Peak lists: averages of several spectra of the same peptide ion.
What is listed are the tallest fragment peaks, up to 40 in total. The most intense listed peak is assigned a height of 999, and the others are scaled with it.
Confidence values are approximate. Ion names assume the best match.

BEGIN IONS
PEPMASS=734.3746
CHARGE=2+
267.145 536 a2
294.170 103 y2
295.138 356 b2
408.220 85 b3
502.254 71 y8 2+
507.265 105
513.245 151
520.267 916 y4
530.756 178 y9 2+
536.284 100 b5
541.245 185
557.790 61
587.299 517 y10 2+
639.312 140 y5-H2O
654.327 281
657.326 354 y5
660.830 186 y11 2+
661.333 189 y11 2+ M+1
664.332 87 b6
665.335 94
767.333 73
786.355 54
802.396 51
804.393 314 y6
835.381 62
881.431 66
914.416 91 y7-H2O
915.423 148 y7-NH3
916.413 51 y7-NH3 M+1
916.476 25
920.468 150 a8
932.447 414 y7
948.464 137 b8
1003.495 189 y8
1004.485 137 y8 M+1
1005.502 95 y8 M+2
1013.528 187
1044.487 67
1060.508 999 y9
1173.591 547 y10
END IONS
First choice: FFIGAQFHPEFK
Match confidence: 0.99
Modified residues: none
Chemical formula: C74H98N16O16
Theoretical neutral mass: 1466.7347 Da
Bonds covered: 9 of 11

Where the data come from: Material from Zea mays was analysed. The data were collected using CID fragmentation.